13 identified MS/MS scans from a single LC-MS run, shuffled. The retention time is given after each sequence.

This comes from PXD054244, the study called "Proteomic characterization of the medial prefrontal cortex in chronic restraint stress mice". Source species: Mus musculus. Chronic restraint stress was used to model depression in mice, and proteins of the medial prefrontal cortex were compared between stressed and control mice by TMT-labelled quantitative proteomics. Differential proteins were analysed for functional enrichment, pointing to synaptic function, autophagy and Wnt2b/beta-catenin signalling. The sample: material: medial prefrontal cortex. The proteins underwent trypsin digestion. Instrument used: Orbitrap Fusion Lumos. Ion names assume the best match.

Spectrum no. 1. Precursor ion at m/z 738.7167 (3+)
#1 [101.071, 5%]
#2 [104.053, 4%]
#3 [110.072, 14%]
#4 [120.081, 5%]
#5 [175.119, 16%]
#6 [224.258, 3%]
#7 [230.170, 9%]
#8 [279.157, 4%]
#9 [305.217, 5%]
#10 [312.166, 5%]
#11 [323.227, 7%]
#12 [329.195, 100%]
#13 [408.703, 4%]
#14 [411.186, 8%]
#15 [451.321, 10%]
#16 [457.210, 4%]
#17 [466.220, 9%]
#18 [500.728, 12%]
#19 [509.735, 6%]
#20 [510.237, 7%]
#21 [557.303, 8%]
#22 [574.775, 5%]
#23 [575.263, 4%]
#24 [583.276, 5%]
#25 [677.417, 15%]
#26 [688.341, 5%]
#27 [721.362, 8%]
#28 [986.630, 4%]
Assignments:
ion	m/z
y1 +K[+304.2071]	451.321
y3 +PE	677.417
b2 +[+304.2071]-DH	557.303
b2++	279.157
b3 +M	688.341
b4++ +Q	408.703
b5++ +D	466.220
b6++ +S	509.735
b7++ +F	583.276
b5-H2O++	457.210
b6-H2O++	500.728
imm Q	101.071
imm M	104.053
imm H	110.072
imm F	120.081
tag ion	305.217
b6++ iso1	510.237
Peptide: [+304.2071]-DHMQDSFLMQPEK[+304.2071] (99%)
Retention time: 37.3 min

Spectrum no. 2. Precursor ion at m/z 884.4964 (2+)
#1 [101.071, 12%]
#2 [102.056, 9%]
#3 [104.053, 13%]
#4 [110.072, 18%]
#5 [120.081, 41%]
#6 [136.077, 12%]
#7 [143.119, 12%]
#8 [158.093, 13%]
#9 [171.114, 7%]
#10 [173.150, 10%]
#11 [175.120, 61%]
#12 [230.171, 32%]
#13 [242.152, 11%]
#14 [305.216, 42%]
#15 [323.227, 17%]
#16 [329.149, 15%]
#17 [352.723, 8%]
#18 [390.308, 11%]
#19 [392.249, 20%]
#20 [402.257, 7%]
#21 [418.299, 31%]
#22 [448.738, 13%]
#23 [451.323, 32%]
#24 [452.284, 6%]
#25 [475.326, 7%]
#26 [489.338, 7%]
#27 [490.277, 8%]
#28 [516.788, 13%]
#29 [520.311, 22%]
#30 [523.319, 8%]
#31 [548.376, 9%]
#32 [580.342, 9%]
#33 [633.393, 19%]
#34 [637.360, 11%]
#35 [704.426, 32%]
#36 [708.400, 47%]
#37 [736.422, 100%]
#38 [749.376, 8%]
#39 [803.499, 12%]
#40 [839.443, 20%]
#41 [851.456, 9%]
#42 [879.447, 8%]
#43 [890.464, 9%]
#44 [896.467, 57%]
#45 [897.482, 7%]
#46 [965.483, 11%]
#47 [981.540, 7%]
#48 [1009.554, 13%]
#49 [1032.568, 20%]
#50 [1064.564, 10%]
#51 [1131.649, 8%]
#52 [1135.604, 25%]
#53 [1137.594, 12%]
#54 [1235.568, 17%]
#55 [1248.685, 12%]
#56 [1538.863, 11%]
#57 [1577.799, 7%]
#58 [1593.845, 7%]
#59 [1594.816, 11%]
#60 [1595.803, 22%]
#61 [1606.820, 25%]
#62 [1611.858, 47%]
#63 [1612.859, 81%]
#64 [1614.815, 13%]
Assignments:
ion	m/z
y1 +R	175.120
y4 +MAL	490.277
y5 +F	637.360
y6 +V	736.422
y7 +D	851.456
y8 +N	965.483
y9 +V	1064.564
y10 +A	1135.604
y11 +I	1248.685
b1 +[+304.2071]-S	392.249
b2 +Q	520.311
b3 +I	633.393
b4 +A	704.426
b5 +V	803.499
b7 +ND	1032.568
b8 +V	1131.649
b12	1593.845
y1-NH3	158.093
internal VND	329.149
imm Q	101.071
imm M	104.053
imm F	120.081
tag ion	305.216
Peptide: [+304.2071]-SQIAVNDVFMALR (99%)
Retention time: 53.4 min

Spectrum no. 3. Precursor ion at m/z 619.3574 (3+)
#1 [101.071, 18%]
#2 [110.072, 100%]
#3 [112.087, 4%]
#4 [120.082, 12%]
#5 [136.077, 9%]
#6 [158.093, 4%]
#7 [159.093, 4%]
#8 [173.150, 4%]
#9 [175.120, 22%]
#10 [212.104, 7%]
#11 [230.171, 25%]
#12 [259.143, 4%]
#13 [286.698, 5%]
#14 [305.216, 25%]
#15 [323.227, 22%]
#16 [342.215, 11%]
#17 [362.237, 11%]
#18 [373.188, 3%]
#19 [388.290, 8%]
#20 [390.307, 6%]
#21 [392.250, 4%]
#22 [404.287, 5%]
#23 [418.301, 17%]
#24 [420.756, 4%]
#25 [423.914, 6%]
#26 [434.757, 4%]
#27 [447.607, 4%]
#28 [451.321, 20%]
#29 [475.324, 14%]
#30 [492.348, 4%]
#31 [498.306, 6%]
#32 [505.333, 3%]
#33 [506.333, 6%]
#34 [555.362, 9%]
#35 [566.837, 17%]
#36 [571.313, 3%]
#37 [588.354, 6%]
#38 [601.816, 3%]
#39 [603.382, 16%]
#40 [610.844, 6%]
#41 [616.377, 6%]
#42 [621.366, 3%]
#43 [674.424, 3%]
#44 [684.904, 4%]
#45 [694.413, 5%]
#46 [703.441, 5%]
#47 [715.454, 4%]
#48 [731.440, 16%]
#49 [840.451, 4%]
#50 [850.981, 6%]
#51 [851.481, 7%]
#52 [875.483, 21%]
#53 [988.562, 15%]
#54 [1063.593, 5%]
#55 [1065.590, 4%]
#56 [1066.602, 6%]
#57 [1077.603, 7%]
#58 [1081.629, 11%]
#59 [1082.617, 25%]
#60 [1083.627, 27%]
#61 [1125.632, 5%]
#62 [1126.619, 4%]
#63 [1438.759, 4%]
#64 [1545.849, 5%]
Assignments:
ion	m/z
y1 +R	175.120
y5	616.377
y6 +V	715.454
y7 +C[+57.0215]	875.483
y8 +L	988.562
y9 +H	1125.632
b1 +[+304.2071]-G	362.237
b2 +L	475.324
b3 +Q	603.382
b4 +Q	731.440
b5++ +H	434.757
b7++ +LC[+57.0215]	571.313
y1-NH3	158.093
y2-NH3	259.143
b5-NH3	851.481
imm Q	101.071
imm H	110.072
imm R-NH3	112.087
tag ion	305.216
Peptide: [+304.2071]-GLQQHLC[+57.0215]VVQLTR (99%)
Retention time: 34.5 min

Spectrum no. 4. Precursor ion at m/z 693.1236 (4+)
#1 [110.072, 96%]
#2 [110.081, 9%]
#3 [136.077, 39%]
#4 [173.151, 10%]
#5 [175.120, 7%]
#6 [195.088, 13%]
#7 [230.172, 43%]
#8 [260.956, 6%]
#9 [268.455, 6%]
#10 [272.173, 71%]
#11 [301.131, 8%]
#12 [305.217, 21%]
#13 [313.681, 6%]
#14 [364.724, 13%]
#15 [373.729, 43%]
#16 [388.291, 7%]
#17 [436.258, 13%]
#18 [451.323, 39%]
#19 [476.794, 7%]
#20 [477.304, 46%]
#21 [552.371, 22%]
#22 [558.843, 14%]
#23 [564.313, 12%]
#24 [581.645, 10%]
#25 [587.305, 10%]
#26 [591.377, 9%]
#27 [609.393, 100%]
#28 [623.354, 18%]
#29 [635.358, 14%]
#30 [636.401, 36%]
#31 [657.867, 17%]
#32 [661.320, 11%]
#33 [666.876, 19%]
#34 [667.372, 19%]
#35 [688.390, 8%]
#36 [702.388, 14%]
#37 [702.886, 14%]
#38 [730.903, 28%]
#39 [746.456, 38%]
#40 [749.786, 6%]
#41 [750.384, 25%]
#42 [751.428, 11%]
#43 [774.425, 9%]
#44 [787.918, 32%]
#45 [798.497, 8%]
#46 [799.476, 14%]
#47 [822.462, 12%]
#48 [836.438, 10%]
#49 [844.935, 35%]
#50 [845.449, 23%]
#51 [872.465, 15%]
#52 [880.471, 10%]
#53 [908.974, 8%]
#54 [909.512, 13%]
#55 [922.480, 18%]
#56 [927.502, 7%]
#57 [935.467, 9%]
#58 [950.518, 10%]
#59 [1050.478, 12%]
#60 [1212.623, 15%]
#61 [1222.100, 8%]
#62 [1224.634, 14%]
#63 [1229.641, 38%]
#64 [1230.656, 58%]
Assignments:
ion	m/z
y1 +K[+304.2071]	451.323
y2 +T	552.371
y3 +G	609.393
y4 +H	746.456
y4++	373.729
y5 +Y	909.512
b3++ +[+304.2071]-K[+304.2071]TD	477.304
b4++ +Y	558.843
b5++ +E	623.354
b6++ +S	666.876
b7++ +A	702.388
b8++ +G	730.903
b9++ +N	787.918
b10++ +N	844.935
b11++ +A	880.471
y3-H2O	591.377
y4-H2O++	364.724
b6-H2O++	657.867
b10-NH3++	836.438
b12-NH3++	922.480
internal HG	195.088
internal YH	301.131
imm H	110.072
imm Y	136.077
tag ion	305.217
b6++ iso1	667.372
b7++ iso1	702.886
Peptide: [+304.2071]-K[+304.2071]TDYESAGNNATYHGTK[+304.2071] (99%)
Retention time: 23.1 min

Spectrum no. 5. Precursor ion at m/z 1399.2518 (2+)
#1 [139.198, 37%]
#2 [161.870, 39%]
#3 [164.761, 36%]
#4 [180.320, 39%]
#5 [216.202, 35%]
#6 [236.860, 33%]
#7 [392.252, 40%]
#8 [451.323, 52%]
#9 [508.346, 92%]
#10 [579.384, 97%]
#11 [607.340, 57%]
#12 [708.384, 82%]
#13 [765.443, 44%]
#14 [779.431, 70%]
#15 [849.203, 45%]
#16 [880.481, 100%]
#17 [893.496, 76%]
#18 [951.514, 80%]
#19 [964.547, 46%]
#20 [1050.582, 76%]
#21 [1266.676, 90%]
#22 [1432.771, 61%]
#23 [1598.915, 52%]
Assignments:
ion	m/z
y1 +K[+304.2071]	451.323
y2 +G	508.346
y3 +A	579.384
y5 +GE	765.443
y7 +GA	893.496
y8 +A	964.547
y13	1432.771
b1 +[+304.2071]-S	392.252
b4 +GAS	607.340
b5 +T	708.384
b6 +A	779.431
b7 +T	880.481
b8 +A	951.514
b9 +V	1050.582
b11 +TD	1266.676
Peptide: [+304.2071]-SGASTATAVTDVPSGNLAGAGEAGK[+304.2071] (99%)
Retention time: 34.2 min

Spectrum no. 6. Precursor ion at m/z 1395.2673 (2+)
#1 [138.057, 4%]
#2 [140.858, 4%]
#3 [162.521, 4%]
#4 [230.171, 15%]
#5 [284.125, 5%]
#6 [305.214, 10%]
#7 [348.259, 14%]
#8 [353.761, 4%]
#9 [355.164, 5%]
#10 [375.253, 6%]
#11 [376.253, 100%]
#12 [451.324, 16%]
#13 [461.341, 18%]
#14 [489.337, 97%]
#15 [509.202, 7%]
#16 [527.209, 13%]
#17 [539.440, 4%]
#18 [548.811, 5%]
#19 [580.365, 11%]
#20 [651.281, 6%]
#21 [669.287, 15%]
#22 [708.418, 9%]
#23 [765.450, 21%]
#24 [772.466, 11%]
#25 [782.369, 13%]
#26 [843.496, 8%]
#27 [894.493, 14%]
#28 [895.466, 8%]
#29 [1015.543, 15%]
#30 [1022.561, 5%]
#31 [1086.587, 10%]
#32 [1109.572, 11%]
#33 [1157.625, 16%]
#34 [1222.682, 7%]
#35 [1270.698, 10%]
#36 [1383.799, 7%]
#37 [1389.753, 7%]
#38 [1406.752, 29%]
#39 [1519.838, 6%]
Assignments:
ion	m/z
y1 +K[+304.2071]	451.324
y2 +E	580.365
y3 +Q	708.418
y4 +G	765.450
y5 +E	894.493
y6 +Q	1022.561
y7 +S	1109.572
y8 +L	1222.682
y10 +PS	1406.752
y11 +L	1519.838
b1 +[+304.2071]-A	376.253
b2 +I	489.337
b5 +PGE	772.466
b6 +A	843.496
b8 +GD	1015.543
b9 +A	1086.587
b10 +A	1157.625
b11 +I	1270.698
b12 +L	1383.799
y10-NH3	1389.753
a1	348.259
a2	461.341
internal PGE	284.125
internal PGEA	355.164
tag ion	305.214
Peptide: [+304.2071]-AIPGEAGDAAILPSLSQEGQEK[+304.2071] (99%)
Retention time: 45.2 min

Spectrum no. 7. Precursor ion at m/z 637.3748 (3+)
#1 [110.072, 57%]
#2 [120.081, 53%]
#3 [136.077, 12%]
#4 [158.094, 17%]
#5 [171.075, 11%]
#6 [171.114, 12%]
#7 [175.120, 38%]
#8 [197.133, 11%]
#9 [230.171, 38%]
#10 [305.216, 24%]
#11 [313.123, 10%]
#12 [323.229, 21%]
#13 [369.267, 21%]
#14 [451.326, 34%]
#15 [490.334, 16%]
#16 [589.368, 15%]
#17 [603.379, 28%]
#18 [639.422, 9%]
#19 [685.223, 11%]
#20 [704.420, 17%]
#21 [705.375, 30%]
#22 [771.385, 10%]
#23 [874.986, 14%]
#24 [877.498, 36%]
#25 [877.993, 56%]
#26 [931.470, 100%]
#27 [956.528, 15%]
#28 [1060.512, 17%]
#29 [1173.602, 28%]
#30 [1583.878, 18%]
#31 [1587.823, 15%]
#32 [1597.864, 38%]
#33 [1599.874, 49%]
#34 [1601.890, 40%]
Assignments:
ion	m/z
y1 +R	175.120
y6	705.375
y8 +PE	931.470
y9 +E	1060.512
y10 +I	1173.602
b1++ +[+304.2071]-K[+304.2071]	369.267
b3++ +IE	490.334
b5++ +PE	603.379
b7++ +AM	704.420
y1-NH3	158.094
tag ion	305.216
Peptide: [+304.2071]-K[+304.2071]IEPEAMLQSR (99%)
Retention time: 34.3 min

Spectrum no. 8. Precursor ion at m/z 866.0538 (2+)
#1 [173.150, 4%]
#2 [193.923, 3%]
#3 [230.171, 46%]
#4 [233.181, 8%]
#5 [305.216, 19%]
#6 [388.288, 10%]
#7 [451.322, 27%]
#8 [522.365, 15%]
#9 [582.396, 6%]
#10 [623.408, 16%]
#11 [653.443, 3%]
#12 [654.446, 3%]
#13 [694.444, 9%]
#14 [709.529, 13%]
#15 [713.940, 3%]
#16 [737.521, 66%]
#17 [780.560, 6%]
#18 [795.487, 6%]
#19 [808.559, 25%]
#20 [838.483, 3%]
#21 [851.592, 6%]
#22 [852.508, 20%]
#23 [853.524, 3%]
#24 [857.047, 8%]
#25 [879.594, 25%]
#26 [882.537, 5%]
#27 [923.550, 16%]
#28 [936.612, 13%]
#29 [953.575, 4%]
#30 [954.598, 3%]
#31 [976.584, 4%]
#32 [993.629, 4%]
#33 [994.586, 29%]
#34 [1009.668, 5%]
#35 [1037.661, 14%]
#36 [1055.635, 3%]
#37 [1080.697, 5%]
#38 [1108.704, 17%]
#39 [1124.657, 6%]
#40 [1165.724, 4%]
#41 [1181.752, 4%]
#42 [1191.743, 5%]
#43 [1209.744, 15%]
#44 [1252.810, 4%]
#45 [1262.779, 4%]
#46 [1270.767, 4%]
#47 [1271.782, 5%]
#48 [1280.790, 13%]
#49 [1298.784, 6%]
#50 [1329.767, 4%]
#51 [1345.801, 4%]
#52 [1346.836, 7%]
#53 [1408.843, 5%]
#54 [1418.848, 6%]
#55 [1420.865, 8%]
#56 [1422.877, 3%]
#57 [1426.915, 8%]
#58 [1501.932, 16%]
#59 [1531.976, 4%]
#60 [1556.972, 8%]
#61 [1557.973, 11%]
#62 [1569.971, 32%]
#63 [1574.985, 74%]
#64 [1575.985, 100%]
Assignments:
ion	m/z
y1 +K[+304.2071]	451.322
y2 +A	522.365
y3 +T	623.408
y4 +A	694.444
y5 +T	795.487
y6 +G	852.508
y7 +A	923.550
y8 +A	994.586
b1 +[+304.2071]-K[+304.2071]	737.521
b2 +A	808.559
b3 +A	879.594
b4 +G	936.612
b5 +T	1037.661
b6 +A	1108.704
b7 +T	1209.744
b8 +A	1280.790
y8-H2O	976.584
b7-H2O	1191.743
b8-H2O	1262.779
a1	709.529
a2	780.560
a3	851.592
a5	1009.668
a7	1181.752
p-H2O++	857.047
tag ion	305.216
Peptide: [+304.2071]-K[+304.2071]AAGTATAK[+304.2071] (99%)
Retention time: 20.9 min

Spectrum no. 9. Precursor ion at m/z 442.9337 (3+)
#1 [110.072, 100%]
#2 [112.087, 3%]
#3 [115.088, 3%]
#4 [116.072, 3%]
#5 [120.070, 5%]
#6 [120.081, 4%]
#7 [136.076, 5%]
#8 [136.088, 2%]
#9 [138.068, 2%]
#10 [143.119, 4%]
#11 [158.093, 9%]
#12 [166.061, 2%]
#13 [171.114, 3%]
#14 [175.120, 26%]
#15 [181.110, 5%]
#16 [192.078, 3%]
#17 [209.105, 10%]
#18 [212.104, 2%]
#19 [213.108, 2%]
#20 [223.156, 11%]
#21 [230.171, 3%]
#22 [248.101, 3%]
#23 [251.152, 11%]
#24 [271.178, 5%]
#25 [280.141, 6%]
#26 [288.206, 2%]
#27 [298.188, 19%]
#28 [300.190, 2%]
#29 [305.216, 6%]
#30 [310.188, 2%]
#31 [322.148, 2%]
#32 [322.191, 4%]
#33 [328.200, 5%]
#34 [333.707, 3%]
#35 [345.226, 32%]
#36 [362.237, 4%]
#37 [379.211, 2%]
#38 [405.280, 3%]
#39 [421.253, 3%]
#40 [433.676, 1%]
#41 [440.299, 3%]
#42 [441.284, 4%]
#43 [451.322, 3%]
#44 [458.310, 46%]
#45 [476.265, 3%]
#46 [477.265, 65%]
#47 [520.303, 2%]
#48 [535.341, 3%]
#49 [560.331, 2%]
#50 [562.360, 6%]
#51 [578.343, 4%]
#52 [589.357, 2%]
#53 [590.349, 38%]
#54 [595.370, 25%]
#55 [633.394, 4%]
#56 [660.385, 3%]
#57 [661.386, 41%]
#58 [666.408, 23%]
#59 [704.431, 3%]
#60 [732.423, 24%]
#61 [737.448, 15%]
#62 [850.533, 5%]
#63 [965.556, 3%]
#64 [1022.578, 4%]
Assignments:
ion	m/z
y1 +R	175.120
y2 +L	288.206
y3 +G	345.226
y4 +L	458.310
y5 +H	595.370
y5++	298.188
y6 +A	666.408
y6++	333.707
y7 +A	737.448
y8 +L	850.533
y9 +D	965.556
b1 +[+304.2071]-G	362.237
b2 +D	477.265
b3 +L	590.349
b4 +A	661.386
b5 +A	732.423
b8++ +HLG	520.303
y1-NH3	158.093
y2-NH3	271.178
y3-NH3	328.200
y4-H2O	440.299
y4-NH3	441.284
y5-NH3	578.343
a3	562.360
a4	633.394
a5	704.431
internal LG-CO	143.119
internal LG	171.114
internal AH-CO	181.110
internal AH	209.105
internal HL-CO	223.156
internal HL	251.152
internal AAH	280.141
internal AHL	322.191
internal AHLG	379.211
imm H	110.072
imm R-NH3	112.087
tag ion	305.216
Peptide: [+304.2071]-GDLAAHLGLR (99%)
Retention time: 34.9 min

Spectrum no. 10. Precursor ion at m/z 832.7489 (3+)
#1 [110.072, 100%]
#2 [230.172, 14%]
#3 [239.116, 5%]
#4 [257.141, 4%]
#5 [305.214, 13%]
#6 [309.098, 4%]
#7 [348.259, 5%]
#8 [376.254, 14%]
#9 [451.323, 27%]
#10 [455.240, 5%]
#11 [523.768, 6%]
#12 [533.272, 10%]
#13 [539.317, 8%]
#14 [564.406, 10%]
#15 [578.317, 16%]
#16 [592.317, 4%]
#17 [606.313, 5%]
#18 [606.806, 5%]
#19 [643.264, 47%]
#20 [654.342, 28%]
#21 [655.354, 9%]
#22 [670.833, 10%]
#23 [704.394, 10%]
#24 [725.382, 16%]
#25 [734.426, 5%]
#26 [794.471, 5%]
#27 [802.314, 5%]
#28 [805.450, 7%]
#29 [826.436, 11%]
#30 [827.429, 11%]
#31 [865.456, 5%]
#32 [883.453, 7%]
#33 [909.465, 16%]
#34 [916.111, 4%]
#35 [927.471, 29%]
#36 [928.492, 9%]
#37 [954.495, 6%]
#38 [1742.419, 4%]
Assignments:
ion	m/z
y1 +K[+304.2071]	451.323
y2 +I	564.406
y4 +DD	794.471
y5 +C[+57.0215]	954.495
b1 +[+304.2071]-A	376.254
b2 +Y	539.317
b3 +D	654.342
b4 +A	725.382
b5 +T	826.436
b6 +T	927.471
b8++ +HF	606.313
b9++ +E	670.833
b6-H2O	909.465
b7-H2O++	523.768
a1	348.259
internal TH	239.116
imm H	110.072
tag ion	305.214
Peptide: [+304.2071]-AYDATTHFETTC[+57.0215]DDIK[+304.2071] (99%)
Retention time: 33.9 min

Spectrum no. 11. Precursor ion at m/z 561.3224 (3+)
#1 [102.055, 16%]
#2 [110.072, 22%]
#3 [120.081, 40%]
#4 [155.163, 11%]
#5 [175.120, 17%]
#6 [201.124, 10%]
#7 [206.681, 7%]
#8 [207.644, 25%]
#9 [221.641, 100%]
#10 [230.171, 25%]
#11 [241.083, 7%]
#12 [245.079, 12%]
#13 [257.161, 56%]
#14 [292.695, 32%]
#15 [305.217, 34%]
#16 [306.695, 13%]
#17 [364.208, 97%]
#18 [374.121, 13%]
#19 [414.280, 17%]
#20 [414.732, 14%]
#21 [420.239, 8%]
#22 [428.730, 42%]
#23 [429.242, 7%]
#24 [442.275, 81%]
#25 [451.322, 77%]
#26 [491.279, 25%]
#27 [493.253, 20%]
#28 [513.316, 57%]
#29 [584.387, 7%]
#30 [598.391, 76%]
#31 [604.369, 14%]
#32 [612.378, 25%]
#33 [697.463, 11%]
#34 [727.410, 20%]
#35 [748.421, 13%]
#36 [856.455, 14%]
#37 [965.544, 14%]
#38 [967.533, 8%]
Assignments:
ion	m/z
y1 +K[+304.2071]	451.322
y2 +F	598.391
y3 +V	697.463
b1 +[+304.2071]-H	442.275
b1++	221.641
b2 +A	513.316
b2++	257.161
b3 +V	612.378
b3++	306.695
b4 +D	727.410
b4++	364.208
b5 +E	856.455
b5++	428.730
b6++ +E	493.253
a1	414.280
a3	584.387
internal DE	245.079
internal DEE	374.121
imm E	102.055
imm H	110.072
imm F	120.081
tag ion	305.217
Peptide: [+304.2071]-HAVDEEVFK[+304.2071] (99%)
Retention time: 29.8 min

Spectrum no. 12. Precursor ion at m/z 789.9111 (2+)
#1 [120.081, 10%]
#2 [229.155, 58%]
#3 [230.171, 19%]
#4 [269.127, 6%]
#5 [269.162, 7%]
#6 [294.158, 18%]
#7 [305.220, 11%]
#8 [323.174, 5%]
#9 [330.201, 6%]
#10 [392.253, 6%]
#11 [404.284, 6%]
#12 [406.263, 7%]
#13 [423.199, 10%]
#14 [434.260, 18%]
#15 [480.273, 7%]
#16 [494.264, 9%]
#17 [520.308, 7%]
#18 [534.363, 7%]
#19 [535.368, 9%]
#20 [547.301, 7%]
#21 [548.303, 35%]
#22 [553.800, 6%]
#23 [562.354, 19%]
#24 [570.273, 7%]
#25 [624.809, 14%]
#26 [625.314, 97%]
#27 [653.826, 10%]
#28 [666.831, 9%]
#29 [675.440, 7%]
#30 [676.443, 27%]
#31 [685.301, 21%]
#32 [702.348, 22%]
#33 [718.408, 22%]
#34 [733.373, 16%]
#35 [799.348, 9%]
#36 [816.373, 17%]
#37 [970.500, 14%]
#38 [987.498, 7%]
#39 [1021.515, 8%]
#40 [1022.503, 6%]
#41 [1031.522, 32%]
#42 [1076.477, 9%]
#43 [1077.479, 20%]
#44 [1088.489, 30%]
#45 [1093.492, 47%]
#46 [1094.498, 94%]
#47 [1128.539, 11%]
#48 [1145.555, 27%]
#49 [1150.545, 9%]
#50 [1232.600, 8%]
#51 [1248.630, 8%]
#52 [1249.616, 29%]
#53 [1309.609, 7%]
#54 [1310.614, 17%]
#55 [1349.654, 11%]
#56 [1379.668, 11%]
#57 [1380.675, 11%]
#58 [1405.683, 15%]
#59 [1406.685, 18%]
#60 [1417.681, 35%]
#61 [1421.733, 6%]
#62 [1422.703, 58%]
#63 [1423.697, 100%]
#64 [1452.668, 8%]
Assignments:
ion	m/z
y2 +PL	229.155
y3 +T	330.201
y9	1031.522
y10 +N	1145.555
b1 +[+304.2071]-E	434.260
b2 +N	548.303
b6++	494.264
b8 +FD	1249.616
b8++	625.314
y10-NH3	1128.539
b6-NH3	970.500
b8-NH3	1232.600
b9-H2O++	666.831
a1	406.263
a2	520.308
internal NPG	269.127
imm F	120.081
Peptide: [+304.2071]-ENPGREFDTPL (98%)
Retention time: 37.0 min

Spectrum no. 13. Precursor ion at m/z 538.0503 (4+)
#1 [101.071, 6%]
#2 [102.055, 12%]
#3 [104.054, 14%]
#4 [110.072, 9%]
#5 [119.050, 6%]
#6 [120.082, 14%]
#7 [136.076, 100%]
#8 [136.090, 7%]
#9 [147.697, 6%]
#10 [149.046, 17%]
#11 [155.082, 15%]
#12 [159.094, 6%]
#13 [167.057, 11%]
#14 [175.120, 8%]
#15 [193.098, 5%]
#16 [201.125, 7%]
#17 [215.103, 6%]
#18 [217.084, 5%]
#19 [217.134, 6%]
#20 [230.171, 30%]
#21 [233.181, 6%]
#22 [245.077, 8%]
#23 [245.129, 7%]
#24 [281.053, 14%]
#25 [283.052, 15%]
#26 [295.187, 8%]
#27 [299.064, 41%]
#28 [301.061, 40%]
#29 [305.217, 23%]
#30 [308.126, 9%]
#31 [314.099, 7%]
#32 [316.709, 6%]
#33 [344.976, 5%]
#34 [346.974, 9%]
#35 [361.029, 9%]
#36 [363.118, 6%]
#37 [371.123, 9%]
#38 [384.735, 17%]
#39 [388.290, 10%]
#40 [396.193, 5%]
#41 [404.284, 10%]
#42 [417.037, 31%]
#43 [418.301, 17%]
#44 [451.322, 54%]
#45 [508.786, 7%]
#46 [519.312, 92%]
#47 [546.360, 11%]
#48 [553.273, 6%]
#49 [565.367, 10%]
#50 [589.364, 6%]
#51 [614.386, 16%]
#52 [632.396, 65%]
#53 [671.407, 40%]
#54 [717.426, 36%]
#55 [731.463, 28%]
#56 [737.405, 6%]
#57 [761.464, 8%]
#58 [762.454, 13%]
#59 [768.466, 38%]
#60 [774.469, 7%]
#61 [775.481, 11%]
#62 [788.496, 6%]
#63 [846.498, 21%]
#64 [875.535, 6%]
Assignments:
ion	m/z
y1 +K[+304.2071]	451.322
y2 +Y	614.386
y3 +G	671.407
y4 +P	768.466
y4++	384.735
b1 +[+304.2071]-V	404.284
b2 +D	519.312
b3 +L	632.396
b4 +V	731.463
b5 +D	846.498
internal PG	155.082
internal VD	215.103
internal ES	217.084
internal DE	245.077
internal SGY	308.126
imm E	102.055
imm Y	136.076
tag ion	305.217
Peptide: [+304.2071]-VDLVDESGYVPGYK[+304.2071] (99%)
Retention time: 45.0 min